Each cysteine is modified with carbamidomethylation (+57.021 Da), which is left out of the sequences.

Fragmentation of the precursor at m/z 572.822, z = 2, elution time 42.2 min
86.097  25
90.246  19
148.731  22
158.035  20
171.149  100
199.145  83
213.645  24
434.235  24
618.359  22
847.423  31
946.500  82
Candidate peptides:
1) VVVNDLAGTTR: 0.90
Mods: none | Chemical formula: C48H85N15O17 | Intensity explained: 81% | Backbone bonds with an ion: 4 of 10 | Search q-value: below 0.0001 | Precursor neutral mass: 1143.629 Da | Residues the ladder does not order: N4-D5, L6-A7, G8-R11
Annotation:
86.097  25 (L/I immonium)
90.246  19 (none)
148.731  22 (none)
158.035  20 (none)
171.149  100 (a2)
199.145  83 (b2)
213.645  24 (none)
434.235  24 (y4)
618.359  22 (y6)
847.423  31 (y8)
946.500  82 (y9)

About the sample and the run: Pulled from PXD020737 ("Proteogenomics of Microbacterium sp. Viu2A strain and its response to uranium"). Taxon: Microbacterium sp. Shotgun proteomics of the bacterium Microbacterium sp. Viu2A exposed to 10 µM uranyl nitrate versus an unexposed control. Cells were sampled 30 min, 4 h and 24 h after exposure, and proteins were identified against a database derived from the strain's complete genome. Proteins separated briefly by SDS-PAGE, excised as polyacrylamide bands, trypsin-digested; peptides analysed by nanoLC-MS/MS on a Q Exactive HF with a 180-min gradient. Recorded for this sample: strain: Viu2A. Protease used: trypsin. Instrument = Q Exactive HF.